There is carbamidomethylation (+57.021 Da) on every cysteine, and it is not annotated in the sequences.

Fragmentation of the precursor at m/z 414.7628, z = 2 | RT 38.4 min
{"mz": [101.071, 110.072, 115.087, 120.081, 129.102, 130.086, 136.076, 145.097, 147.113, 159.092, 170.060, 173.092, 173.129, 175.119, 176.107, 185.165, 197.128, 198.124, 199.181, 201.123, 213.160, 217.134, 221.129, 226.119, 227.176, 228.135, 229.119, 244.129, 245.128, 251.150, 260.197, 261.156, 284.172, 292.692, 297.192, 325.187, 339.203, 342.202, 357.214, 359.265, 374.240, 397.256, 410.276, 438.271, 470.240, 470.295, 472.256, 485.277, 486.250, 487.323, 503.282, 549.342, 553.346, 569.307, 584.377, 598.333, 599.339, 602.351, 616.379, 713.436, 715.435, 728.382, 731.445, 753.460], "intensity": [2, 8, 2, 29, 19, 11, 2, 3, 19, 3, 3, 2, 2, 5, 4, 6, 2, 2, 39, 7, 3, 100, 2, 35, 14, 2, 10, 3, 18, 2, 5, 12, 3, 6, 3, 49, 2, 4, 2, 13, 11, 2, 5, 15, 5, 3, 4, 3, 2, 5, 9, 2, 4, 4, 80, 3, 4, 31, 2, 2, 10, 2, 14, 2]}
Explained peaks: y1-H2O at 129.10 | y1-NH3 at 130.09 | y1 at 147.11 | a2 at 199.18 | b2 at 227.18 | y2-NH3 at 244.13 | y2 at 261.16 | int. LVE at 342.20 | y3-NH3 at 357.21 | y3 at 374.24 | y4-H2O at 485.28 | y4 at 503.28 | y5 at 602.35 | y6 at 715.44
Best candidate: LLVELNK
Chance of being right: 0.99
PTMs: none; Molecular formula: C38H69N9O11; Precursor mass error: -0.7 ppm; Share of listed intensity explained: 27%; Cleavages seen: 6 of 6; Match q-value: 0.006; Species: Mus musculus; Observed mass: 827.511 Da; Residues whose order the peaks leave open: none

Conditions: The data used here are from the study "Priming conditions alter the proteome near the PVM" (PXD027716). The sample derives from Mus musculus. Conditions of this sample: strain: T. gondii ME49 expressing GFP and luciferase; material: bone marrow-derived dendritic cells; treatment: Toxoplasma gondii infection; time: 2 h post-infection. Digestion was done with trypsin. Measured on Q Exactive HF (HCD).